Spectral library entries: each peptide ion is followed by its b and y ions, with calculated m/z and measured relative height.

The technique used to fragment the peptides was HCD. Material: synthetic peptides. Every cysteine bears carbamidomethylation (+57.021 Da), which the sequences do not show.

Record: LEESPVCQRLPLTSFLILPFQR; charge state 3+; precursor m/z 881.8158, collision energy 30
{1221.699, 17}[y10] {1212.604, 15}[b10] {1201.157, 24}[y20²⁺] {1136.635, 15}[y19²⁺] {1120.651, 19}[y9] {1099.520, 7}[b9] {1093.119, 38}[y18²⁺] {1044.593, 7}[y17²⁺]
{1033.619, 20}[y8] {995.059, 12}[y16²⁺] {886.551, 45}[y7] {773.467, 86}[y6] {660.383, 63}[y5] {655.332, 8}[b11²⁺] {655.330, 8}[b6] {547.299, 100}[y4]
{459.209, 13}[b4] {372.177, 22}[b3] {303.178, 7}[y2] {274.153, 7}[y4²⁺] {243.134, 68}[b2] {175.119, 19}[y1]

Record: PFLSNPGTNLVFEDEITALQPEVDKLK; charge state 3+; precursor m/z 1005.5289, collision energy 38
{1241.710, 27}[y11] {1151.612, 7}[y20²⁺] {1140.605, 35}[b11] {1069.625, 15}[y9] {1041.536, 26}[b10] {956.541, 7}[y8] {928.452, 19}[b9] {828.483, 100}[y7]
{602.387, 13}[y5] {559.287, 26}[b5] {503.319, 13}[y4] {445.245, 15}[b4] {388.292, 20}[y3] {358.213, 22}[b3] {260.197, 15}[y2] {245.128, 62}[b2]
{147.113, 15}[y1]

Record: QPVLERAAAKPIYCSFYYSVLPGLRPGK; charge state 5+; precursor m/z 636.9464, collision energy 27
{1123.059, 1}[b19²⁺] {1023.631, 1}[y10] {1010.522, 1}[y17²⁺] {998.011, 2}[b17²⁺] {936.599, 1}[y9] {916.480, 1}[b16²⁺] {842.946, 1}[b15²⁺] {837.531, 7}[y8]
{792.433, 3}[y14²⁺] {749.042, 1}[b19³⁺] {748.917, 1}[y13²⁺] {724.446, 100}[y7] {720.031, 1}[b18³⁺] {719.414, 1}[b13²⁺] {706.368, 2}[y18³⁺] {675.382, 7}[y12²⁺]
{674.017, 1}[y17³⁺] {665.677, 2}[b17³⁺] {627.394, 9}[y6] {611.322, 2}[b16³⁺] {593.851, 12}[y11²⁺] {570.372, 1}[y5] {512.319, 9}[y10²⁺] {479.945, 1}[b13³⁺]
{468.803, 2}[y9²⁺] {457.288, 1}[y4] {450.591, 1}[y12³⁺] {419.269, 14}[y8²⁺] {396.236, 2}[y11³⁺] {362.727, 69}[y7²⁺] {314.200, 1}[y6²⁺] {301.187, 3}[y3]
{242.154, 2}[y7³⁺] {226.119, 1}[b2] {204.134, 1}[y2] {147.113, 1}[y1]

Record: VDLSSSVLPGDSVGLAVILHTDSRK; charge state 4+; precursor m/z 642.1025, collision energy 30
{1309.759, 3}[y12] {1139.653, 3}[y10] {1068.616, 2}[y9] {969.548, 6}[y8] {939.526, 4}[y18²⁺] {882.984, 89}[y17²⁺] {856.464, 10}[y7] {834.457, 22}[y16²⁺]
{805.947, 7}[y15²⁺] {801.435, 5}[b8] {784.436, 3}[y23³⁺] {748.433, 8}[y14²⁺] {743.379, 10}[y6] {704.917, 7}[y13²⁺] {688.351, 16}[b7] {655.383, 36}[y12²⁺]
{626.872, 5}[y11²⁺] {626.686, 8}[y18³⁺] {606.321, 7}[y5] {588.992, 100}[y17³⁺] {570.330, 7}[y10²⁺] {534.812, 5}[y9²⁺] {505.273, 3}[y4] {502.251, 2}[b5]
{485.277, 4}[y8²⁺] {428.735, 3}[y7²⁺] {415.219, 3}[b4] {390.246, 10}[y3] {372.193, 3}[y6²⁺] {328.187, 3}[b3] {215.103, 6}[b2] {169.096, 3}[y4³⁺]
{147.113, 3}[y1]

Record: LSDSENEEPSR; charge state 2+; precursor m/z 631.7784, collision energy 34
{1149.465, 52}[y10] {1062.433, 61}[y9] {947.406, 53}[y8] {860.374, 28}[y7] {775.310, 2}[b7] {731.332, 65}[y6] {646.268, 1}[b6] {617.289, 31}[y5]
{532.225, 2}[b5] {488.246, 46}[y4] {474.207, 1}[y8²⁺] {403.182, 4}[b4] {366.170, 1}[y6²⁺] {359.204, 100}[y3] {316.150, 9}[b3] {262.151, 5}[y2]
{201.123, 24}[b2] {175.119, 12}[y1]

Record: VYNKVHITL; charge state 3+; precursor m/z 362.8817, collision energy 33
{824.499, 14}[y7] {741.404, 30}[b6] {604.345, 21}[b5] {505.277, 26}[b4] {483.293, 13}[y4] {371.206, 14}[b6²⁺] {263.139, 20}[b2] {233.150, 75}[y2]
{132.102, 100}[y1]